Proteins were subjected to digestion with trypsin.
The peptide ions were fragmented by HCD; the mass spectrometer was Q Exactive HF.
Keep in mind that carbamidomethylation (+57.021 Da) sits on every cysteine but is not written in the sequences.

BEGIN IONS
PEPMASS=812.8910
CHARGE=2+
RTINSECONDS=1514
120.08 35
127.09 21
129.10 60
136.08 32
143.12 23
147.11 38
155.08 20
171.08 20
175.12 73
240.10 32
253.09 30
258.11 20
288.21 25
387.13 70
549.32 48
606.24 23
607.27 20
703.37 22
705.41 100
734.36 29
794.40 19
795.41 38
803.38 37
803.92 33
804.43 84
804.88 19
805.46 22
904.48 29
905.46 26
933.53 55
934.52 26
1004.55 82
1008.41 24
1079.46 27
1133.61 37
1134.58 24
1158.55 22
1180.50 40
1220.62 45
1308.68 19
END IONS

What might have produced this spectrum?
EQM(+15.99)SEAEVGVFVQR (0.99)

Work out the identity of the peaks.
175.12: y1, 549.32: y4, 705.41: y6, 933.53: y8, 1004.55: y9, 1133.61: y10, 1220.62: y11, 258.11: b2, 240.10: b2-H2O, 387.13: b3-H2O, 120.08: F immonium

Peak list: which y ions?
y1, y4, y6, y8, y9, y10 and y11.